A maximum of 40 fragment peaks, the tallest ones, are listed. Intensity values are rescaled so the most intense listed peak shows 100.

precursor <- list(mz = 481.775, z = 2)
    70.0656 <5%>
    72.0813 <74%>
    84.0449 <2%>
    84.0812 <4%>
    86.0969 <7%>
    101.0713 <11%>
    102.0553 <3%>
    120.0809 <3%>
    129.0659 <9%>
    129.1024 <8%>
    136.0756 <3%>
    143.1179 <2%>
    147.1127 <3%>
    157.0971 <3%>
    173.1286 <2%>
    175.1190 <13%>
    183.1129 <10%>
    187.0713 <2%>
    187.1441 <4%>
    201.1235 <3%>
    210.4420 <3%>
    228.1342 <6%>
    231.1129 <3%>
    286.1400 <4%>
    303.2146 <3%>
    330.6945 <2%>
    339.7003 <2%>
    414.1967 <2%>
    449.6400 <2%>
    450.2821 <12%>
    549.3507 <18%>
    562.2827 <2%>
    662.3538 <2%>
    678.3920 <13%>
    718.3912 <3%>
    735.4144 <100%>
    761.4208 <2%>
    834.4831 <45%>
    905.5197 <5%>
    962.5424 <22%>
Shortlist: {"GAVGEVFKR": 0.99}
Calculated mass: 961.5345 Da
Explained intensity: 87%
Cleavages seen: 8 of 8
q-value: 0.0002
Protein match: NADH-quinone oxidoreductase subunit D (nuoD, A0A2K5AP99)
Position in protein: 320-328
Precursor neutral mass: 961.535 Da
Order not fixed by the main ion series: none
Identified fragments: 72.0813 imm. V, 84.0449 imm. E-H2O, 84.0812 imm. K-NH3, 101.0713 a2, 102.0553 imm. E, 120.0809 imm. F, 129.0659 b2, 129.1024 internal VG-CO, 157.0971 internal VG, 175.1190 y1, 187.0713 internal GE, 228.1342 b3, 286.1400 internal VGE, 303.2146 y2, 330.6945 y5-H2O++, 339.7003 y5++, 414.1967 b5, 450.2821 y3, 549.3507 y4, 678.3920 y5, 718.3912 y6-NH3, 735.4144 y6, 834.4831 y7, 905.5197 y8, 962.5424 precursor

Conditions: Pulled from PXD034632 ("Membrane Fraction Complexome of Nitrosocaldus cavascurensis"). The analysed material came from Candidatus Nitrosocaldus cavascurensis. The sample: material: cell membrane fraction; medium: freshwater medium with 1 mM ammonium chloride and 1 mM pyruvate; setting: bioreactor batch culture at 68 °C, pH 7.0; extract: n-dodecyl-beta-D-maltoside solubilized membrane proteins, blue-native PAGE gel bands. Protein cleavage by trypsin. Run on Q Exactive HF. Charge deconvolution was applied to those fragments whose charge was readable.